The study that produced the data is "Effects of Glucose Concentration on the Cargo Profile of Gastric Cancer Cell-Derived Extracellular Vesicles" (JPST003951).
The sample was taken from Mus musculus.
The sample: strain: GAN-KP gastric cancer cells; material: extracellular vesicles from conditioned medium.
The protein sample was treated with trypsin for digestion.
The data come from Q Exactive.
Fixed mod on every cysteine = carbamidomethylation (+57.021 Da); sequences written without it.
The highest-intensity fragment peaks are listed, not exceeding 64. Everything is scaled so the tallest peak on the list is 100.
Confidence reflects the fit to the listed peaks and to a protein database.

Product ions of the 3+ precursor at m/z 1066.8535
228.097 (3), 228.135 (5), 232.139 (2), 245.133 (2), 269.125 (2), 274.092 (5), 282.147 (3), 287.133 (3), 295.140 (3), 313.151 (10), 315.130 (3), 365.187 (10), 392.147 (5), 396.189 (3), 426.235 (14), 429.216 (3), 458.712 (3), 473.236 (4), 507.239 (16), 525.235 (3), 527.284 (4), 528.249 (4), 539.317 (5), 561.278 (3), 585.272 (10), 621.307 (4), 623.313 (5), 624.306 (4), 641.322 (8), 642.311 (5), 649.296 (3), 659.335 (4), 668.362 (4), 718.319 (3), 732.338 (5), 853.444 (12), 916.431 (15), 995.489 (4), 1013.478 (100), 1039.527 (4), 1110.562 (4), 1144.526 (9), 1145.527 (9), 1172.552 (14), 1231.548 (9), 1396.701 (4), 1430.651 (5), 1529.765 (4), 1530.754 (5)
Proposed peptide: STGLNSVPSQILEGQWAAQSMPPSFGYSMK, good
Modifications: none; Chemical formula: C141H216N36O45S2; Theoretical neutral mass: 3197.5162 Da; Error: +7.0 ppm; Matched intensity: 75%; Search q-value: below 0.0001; Protein's organism: Mus musculus; Neutral mass: 3197.539 Da; Order not fixed by the main ion series: S1-N5, S6-V7, P8-A17, A18-Q19, P23-S24, S28-K30
Assigned peaks: 1013.478 = y9 | 507.239 = y9²⁺ | 916.431 = y8 | 426.235 = internal PSQI | 585.272 = y5 | 365.187 = y3 | 313.151 = internal PSQ | 1231.548 = y11 | 1145.527 = y10 13C | 1144.526 = y10 | 641.322 = b7-H2O | 642.311 = b7-NH3 | 1430.651 = y13 | 732.338 = y6 | 539.317 = internal PSQIL | 228.135 = internal LN | 668.362 = internal PSQILE | 659.335 = b7 | 528.249 = y4 | 473.236 = b5 | 458.712 = y8²⁺ | 228.097 = b3-H2O | 649.296 = internal PPSFGY | 295.140 = internal PSQ-H2O | 315.130 = internal EGQ | 429.216 = internal PPSF | 282.147 = internal PPS | 287.133 = internal AQS | 269.125 = internal AQS-H2O